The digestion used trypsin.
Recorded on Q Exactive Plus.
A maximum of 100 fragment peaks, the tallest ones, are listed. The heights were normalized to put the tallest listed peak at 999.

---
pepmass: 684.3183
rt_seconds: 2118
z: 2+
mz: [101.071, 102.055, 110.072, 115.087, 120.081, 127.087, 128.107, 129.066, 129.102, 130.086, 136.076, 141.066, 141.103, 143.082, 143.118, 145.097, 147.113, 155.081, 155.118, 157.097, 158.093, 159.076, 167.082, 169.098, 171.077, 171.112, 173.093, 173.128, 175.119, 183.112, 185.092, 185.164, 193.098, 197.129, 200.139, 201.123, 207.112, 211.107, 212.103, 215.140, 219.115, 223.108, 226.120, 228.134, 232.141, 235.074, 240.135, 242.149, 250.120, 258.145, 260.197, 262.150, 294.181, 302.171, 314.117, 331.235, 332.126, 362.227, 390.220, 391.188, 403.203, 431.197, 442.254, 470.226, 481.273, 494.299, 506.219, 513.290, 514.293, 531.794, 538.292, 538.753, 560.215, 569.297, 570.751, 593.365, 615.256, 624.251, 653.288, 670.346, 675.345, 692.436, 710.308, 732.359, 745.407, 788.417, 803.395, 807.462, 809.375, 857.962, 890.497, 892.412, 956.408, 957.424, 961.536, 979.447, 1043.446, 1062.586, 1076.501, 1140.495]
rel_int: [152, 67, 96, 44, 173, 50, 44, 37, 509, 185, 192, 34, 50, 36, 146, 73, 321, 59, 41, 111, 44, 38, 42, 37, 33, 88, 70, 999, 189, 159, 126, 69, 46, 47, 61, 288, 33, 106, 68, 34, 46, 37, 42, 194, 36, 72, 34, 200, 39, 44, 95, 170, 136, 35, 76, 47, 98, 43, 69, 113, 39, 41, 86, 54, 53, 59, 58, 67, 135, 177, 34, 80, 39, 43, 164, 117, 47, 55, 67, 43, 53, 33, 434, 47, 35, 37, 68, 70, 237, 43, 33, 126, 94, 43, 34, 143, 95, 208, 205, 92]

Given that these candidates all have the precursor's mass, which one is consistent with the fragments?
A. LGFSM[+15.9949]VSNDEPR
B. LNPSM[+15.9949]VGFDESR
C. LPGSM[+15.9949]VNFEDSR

Choose B, LNPSM[+15.9949]VGFDESR.

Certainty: 0.99
Peak labels: y6 (710.308), y7 (809.375), y10-CH4SO (1076.501), b2 (228.134), y1 (175.119), Imm-F (120.081), y2 (262.150), y10++ (570.751), y9-CH4SO (979.447), y8-CH4SO (892.412), y3 (391.188), b2-NH3 (211.107), int PSM[+15.9949] (332.126), y9 (1043.446), y8 (956.408), y10 (1140.495), y10-CH4SO++ (538.753), int PSM[+15.9949]-H2O (314.117), y5 (653.288), Imm-E (102.055), a2 (200.139), y4 (506.219), y1-NH3 (158.093), int PSM[+15.9949]V (431.197)